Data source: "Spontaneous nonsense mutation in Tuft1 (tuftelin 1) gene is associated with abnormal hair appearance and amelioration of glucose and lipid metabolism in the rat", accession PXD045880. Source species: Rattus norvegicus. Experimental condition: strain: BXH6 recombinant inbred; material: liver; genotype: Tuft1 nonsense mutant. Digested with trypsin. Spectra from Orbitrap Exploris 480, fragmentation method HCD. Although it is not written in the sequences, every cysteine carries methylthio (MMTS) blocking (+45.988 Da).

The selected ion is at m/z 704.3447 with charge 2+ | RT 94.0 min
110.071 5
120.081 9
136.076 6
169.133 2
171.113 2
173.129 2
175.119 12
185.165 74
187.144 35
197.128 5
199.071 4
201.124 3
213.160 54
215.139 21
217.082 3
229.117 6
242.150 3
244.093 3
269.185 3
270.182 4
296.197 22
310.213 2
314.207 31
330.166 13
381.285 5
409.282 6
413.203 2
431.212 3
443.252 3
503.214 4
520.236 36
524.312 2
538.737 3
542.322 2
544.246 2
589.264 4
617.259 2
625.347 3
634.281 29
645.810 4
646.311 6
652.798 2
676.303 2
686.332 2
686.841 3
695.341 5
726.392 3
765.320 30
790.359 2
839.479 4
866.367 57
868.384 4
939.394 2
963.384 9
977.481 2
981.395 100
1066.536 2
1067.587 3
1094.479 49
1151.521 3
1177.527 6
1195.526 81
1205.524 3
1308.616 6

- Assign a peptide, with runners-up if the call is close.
  VLTLDTMNPCVR - very strong, 99%

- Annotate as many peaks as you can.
  - y1, 175.119
- a2, 185.165
- int(LT-CO), 187.144
- int(LT-H2O), 197.128
- int(DT-H2O), 199.071
- int(LD-CO), 201.124
- b2, 213.160
- int(LT), 215.139
- int(DT), 217.082
- int(LD), 229.117
- b3-H2O, 296.197
- b3, 314.207
- int(TLD), 330.166
- b4-H2O, 409.282
- int(TLDT), 431.212
- int(LTLD), 443.252
- y4-NH3, 503.214
- y4, 520.236
- b5-H2O, 524.312
- y9-H2O++, 538.737
- b5, 542.322
- y10-H2O++, 589.264
- y5-NH3, 617.259
- y5, 634.281
- y11-H2O++, 645.810
- y11-H2O++ isotope, 646.311
- precursor-H2O++, 695.341
- y6, 765.320
- y7, 866.367
- y8-H2O, 963.384
- y8, 981.395
- y9, 1094.479
- y10, 1195.526
- y11, 1308.616

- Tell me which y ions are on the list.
  y1, y4, y5, y6, y7, y8, y9, y10 and y11.

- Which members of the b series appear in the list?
  b2, b3 and b5.

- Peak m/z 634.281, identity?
  The peak at m/z 634.281 comes from y5, that is, the last 5 residues (NPCVR), charge 1+.

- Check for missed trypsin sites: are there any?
  It has none.